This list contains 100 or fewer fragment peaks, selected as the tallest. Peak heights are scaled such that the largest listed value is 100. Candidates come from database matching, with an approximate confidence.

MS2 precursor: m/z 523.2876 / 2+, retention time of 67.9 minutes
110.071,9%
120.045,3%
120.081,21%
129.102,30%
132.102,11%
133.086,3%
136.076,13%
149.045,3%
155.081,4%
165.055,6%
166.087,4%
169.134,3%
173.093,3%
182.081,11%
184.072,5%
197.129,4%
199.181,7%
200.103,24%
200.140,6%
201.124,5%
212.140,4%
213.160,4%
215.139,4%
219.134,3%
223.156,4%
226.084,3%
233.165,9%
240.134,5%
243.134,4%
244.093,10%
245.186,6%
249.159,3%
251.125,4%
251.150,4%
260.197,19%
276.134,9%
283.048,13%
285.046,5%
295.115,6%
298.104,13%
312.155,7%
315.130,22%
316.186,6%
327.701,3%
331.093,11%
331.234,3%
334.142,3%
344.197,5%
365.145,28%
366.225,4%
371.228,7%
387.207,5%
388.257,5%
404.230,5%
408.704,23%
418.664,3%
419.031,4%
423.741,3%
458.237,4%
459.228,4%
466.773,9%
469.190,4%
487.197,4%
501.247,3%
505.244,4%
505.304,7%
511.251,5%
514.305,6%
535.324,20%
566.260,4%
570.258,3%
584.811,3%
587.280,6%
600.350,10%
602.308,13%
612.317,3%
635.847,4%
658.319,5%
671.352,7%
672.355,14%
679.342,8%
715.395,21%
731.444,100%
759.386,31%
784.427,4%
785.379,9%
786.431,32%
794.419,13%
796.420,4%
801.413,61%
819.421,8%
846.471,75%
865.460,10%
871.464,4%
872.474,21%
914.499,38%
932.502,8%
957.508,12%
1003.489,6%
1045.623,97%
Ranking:
1. AQDPVFQKL [99%]
Elemental formula: C48H76N12O14; Mass error: +0.2 ppm; Species: Homo sapiens; Order not fixed by the main ion series: A1-Q2, P4-V5
Annotation: 731.444 -> y6+, 846.471 -> y7+, 200.103 -> b2+, 315.130 -> b3+, 120.081 -> imm. F, 535.324 -> y4+, 260.197 -> y2+, 298.104 -> b3-NH3+, 957.508 -> y8-NH3+, 132.102 -> y1+, 600.350 -> PVFQK internal, 312.155 -> DPV internal, 371.228 -> y3-NH3+, 388.257 -> y3+, 344.197 -> PVF internal, 511.251 -> b5+, 404.230 -> FQK internal, 658.319 -> b6+, 366.225 -> y6++, 423.741 -> y7++

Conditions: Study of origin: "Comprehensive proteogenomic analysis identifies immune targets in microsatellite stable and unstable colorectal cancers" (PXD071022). Source organism: Homo sapiens. No protease digestion was performed before the peptides were measured. The experiment used Orbitrap Ascend as its mass spectrometer.